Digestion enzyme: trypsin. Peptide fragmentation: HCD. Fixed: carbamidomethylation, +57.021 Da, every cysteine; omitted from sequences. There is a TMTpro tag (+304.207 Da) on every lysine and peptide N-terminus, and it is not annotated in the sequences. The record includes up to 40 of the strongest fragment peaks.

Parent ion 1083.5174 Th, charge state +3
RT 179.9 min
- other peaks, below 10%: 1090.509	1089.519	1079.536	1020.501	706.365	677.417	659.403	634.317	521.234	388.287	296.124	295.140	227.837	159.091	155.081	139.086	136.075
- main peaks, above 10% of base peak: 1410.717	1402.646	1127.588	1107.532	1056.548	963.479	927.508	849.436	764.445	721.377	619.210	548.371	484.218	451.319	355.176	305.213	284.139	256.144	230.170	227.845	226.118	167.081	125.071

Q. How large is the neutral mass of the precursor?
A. The calculation (m/z − 1.00728) × 3 returns 3247.530 Da.

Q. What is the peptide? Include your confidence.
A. NNSTQNGSPES(ph)PQLPWAEYSEPK (high)

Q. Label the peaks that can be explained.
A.
mz,ion
451.319,y(1)
548.371,y(2)
677.417,y(3)
764.445,y(4)
927.508,y(5)
1056.548,y(6)
1127.588,y(7)
1410.717,y(9)
721.377,b(4)
849.436,b(5)
963.479,b(6)
1020.501,b(7)
1107.532,b(8)
659.403,y(3)-H2O
1089.519,b(8)-H2O
1090.509,b(8)-NH3
1402.646,b(11)-H3PO4
1079.536,a(8)
226.118,int(PQ)
256.144,int(PW-CO)
284.139,int(PW)
355.176,int(PWA)
484.218,int(PWAE)
619.210,int(PES(ph)PQ)
136.075,imm. Y
159.091,imm. W
305.213,cleaved tag

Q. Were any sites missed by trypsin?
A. No site was missed.

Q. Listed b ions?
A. b4, b5, b6, b7 and b8.